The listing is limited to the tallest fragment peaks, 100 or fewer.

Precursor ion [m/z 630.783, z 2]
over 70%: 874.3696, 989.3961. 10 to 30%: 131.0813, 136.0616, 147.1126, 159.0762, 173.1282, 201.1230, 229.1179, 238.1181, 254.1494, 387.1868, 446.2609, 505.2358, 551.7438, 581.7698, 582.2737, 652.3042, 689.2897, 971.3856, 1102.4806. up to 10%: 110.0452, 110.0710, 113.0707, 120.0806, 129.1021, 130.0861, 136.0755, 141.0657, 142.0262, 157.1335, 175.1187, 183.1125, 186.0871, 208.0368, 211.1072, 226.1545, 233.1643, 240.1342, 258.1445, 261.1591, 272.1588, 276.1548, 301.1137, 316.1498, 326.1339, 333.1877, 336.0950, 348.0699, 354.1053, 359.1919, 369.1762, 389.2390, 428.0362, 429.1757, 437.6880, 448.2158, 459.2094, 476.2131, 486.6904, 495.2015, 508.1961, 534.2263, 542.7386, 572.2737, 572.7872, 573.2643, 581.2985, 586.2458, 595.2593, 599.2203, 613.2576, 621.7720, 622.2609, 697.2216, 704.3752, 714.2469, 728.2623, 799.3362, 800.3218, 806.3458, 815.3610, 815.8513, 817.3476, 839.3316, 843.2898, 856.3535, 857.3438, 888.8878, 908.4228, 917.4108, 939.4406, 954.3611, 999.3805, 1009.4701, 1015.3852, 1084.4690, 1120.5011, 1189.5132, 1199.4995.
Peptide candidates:
1. ASLDGQY[+79.9663]GLEK (99%)
Monoisotopic mass: 1259.5435 Da | Explained intensity: 70% | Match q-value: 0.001 | Residues the ladder does not order: none
Fragment ions:
y1	147.1126
y2	276.1548
y3	389.2390
y4	446.2609
y5	689.2897
y6	817.3476
y7	874.3696
y7^2	437.6880
y8	989.3961
y8^2	495.2015
y9	1102.4806
y9^2	551.7438
y10	1189.5132
y10^2	595.2593
b2	159.0762
b3	272.1588
b4	387.1868
y1-18	129.1021
y1-17	130.0861
y2-18	258.1445
y6-18	799.3362
y6-17	800.3218
y7-18	856.3535
y7-17	857.3438
y7-17^2	429.1757
y8-18	971.3856
y8-17^2	486.6904
y9-18	1084.4690
y9-18^2	542.7386
b2-18	141.0657
b3-18	254.1494
b4-18	369.1762
a2	131.0813
a4	359.1919
p-18^2	621.7720
p-17^2	622.2609
internal SL-28	173.1282
internal SL-18	183.1125
internal GQ	186.0871
internal SL	201.1230
internal LD	229.1179
internal DGQ	301.1137
internal SLD	316.1498
imm Y	136.0755

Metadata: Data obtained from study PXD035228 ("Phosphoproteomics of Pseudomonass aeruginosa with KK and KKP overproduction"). The material is from Pseudomonas aeruginosa PAO1. The sample: strain: PAO1; genotype: overexpression of pfkA-pfkB-pfpC (KKP) from pHERD20T; treatment: L-arabinose induction; medium: LB with ampicillin. Proteolytic enzyme: trypsin. Fragmentation was carried out by HCD, with Q Exactive HF as the instrument.